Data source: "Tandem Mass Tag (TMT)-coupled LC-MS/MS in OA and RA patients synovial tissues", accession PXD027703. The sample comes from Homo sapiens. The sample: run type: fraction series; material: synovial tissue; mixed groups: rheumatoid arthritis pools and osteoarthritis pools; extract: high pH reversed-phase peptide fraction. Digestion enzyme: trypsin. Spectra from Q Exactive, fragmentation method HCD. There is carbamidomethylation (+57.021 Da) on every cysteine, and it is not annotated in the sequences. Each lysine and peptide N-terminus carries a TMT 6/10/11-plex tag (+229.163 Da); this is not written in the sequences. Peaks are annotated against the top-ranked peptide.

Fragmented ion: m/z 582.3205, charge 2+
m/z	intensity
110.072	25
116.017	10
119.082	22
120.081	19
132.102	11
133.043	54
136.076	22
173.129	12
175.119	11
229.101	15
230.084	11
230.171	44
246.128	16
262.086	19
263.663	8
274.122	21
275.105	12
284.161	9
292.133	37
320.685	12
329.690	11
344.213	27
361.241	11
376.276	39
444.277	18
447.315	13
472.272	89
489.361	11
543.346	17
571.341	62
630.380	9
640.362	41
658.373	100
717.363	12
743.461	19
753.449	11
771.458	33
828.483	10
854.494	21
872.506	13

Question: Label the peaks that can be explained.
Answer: 132.102 -> y1+ +L, 292.133 -> y2+ +C, 344.213 -> b1+ +N, 472.272 -> b2+ +Q, 571.341 -> b3+ +V, 658.373 -> b4+ +S, 771.458 -> b5+ +L, 872.506 -> b6+ +T, 274.122 -> y2-H2O+, 640.362 -> b4-H2O+, 753.449 -> b5-H2O+, 854.494 -> b6-H2O+, 444.277 -> a2+, 543.346 -> a3+, 630.380 -> a4+, 743.461 -> a5+, 262.086 -> internal TC, 133.043 -> immonium C(cam), 230.171 -> tag ion

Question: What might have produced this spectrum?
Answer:
1. NQVSLTCL, probability 99%

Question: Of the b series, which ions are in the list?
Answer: b1, b2, b3, b4, b5 and b6.

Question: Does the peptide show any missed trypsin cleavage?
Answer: No missed cleavages.

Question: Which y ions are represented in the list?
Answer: y1 and y2.